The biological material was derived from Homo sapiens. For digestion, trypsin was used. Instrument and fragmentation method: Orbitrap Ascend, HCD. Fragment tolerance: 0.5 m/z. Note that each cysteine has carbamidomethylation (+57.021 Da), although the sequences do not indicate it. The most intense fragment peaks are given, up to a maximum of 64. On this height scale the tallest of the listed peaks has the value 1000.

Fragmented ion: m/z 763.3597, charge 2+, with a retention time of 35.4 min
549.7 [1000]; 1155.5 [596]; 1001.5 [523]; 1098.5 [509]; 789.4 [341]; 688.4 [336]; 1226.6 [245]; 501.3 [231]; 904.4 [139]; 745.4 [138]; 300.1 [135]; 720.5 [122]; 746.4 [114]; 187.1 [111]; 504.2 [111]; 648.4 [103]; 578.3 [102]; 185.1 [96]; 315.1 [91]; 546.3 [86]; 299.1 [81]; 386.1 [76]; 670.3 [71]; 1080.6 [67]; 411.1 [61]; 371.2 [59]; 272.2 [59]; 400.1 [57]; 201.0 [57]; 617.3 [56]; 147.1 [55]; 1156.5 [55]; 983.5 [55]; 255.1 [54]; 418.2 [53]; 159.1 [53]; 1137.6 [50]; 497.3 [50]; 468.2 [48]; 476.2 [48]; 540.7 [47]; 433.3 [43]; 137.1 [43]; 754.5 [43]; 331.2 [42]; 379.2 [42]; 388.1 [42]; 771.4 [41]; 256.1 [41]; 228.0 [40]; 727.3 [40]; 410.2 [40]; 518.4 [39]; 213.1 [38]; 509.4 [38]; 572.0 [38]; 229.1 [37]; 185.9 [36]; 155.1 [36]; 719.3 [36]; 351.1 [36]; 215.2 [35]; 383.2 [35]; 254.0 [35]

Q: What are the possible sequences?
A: GEIAGPPDTPYEGGR(+10)
Assignment confidence: 99%

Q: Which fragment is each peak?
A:
- 549.7: y(10)(2+)
- 1155.5: y(11)
- 1001.5: y(9)
- 1098.5: y(10)
- 789.4: y(7)
- 688.4: y(6)
- 1226.6: y(12)
- 501.3: y(9)(2+)
- 904.4: y(8)
- 300.1: b(3)
- 187.1: b(2)
- 578.3: y(11)(2+)
- 185.1: y(1)
- 299.1: y(3)
- 371.2: b(4)
- 272.2: a(3)
- 1156.5: y(11)+i
- 983.5: y(9)-H2O
- 159.1: a(2)
- 497.3: a(6)
- 754.5: precursor-H2O(2+)
- 771.4: y(7)-H2O
- 719.3: b(8)-H2O

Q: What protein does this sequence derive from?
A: Ubiquitin-conjugating enzyme E2 K (UBE2K, P61086), residues 41 to 55.